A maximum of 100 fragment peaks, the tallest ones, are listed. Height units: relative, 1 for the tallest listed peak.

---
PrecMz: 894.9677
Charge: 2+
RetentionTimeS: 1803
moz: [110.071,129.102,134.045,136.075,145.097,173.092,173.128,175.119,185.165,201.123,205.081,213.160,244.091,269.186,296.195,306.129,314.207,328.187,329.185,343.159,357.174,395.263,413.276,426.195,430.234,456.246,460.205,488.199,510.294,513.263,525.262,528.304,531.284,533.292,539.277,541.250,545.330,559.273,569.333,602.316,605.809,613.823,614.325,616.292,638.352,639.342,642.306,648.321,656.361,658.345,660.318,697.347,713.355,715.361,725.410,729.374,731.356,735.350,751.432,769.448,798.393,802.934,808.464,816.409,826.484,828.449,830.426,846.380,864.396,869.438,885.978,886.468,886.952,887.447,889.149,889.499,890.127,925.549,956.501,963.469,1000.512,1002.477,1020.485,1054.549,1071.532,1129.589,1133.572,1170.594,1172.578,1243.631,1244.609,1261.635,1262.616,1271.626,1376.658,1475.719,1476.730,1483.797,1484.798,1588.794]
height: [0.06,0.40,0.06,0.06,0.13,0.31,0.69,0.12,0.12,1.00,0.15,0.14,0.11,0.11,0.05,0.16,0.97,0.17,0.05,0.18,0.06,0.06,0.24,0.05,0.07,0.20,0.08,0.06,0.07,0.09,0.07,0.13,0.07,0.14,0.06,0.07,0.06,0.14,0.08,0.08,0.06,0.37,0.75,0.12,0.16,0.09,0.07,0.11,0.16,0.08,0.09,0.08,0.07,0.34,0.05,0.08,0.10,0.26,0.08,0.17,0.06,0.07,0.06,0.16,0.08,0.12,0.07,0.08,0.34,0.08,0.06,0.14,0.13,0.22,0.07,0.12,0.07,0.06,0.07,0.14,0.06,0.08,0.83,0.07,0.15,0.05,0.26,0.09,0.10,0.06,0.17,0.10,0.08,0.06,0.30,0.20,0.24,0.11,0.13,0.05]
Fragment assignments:
ion	m/z
y1 +D	134.045
y2 +A	205.081
y3 +T	306.129
y5 +KV	533.292
y6 +D	648.321
y7 +S	735.350
y8 +E	864.396
y9 +V	963.469
y10 +G	1020.485
y11 +L	1133.572
y12 +Q	1261.635
y13 +D	1376.658
y14 +V	1475.719
y15 +I	1588.794
b2 +SI	201.123
b3 +I	314.207
b4 +V	413.276
b5 +D	528.304
b6 +Q	656.361
b7 +L	769.448
b9 +GV	925.549
b14	1483.797
b16(2+) +TA	828.449
y8-H2O	846.380
y10-H2O	1002.477
y12-H2O	1243.631
y12-NH3	1244.609
b3-H2O	296.195
b4-H2O	395.263
b5-H2O	510.294
b6-H2O	638.352
b6-NH3	639.342
b7-H2O	751.432
b8-H2O	808.464
a2	173.128
internal TA-CO	145.097
internal TA	173.092
internal IV-CO	185.165
internal IV	213.160
internal DQ	244.091
internal IVD	328.187
internal VDQ	343.159
internal IVDQ	456.246
internal ESDK	460.205
y14+i	1476.730
b14+i	1484.798
Possible sequences:
1. SIIVDQLGVESDKVTAD (0.99)
Chemical formula: C76H129N19O30; Theoretical neutral mass: 1787.9153 Da; Explained intensity: 61%; Source protein: Acyl carrier protein (acpP, B2UQS2); Measured neutral mass: 1787.921 Da; Cleavage: one end was not made by the enzyme; Residues whose order the peaks leave open: S1-I2, K13-V14

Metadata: The sample was obtained from Akkermansia muciniphila ATCC BAA-835. Sample details: strain: MucT (ATCC BAA-835); material: cells; medium: basal medium; treatment: vehicle control; time: 21 h. Enzyme used for proteolysis: trypsin. Instrument = Orbitrap Exploris 480; fragmentation = HCD.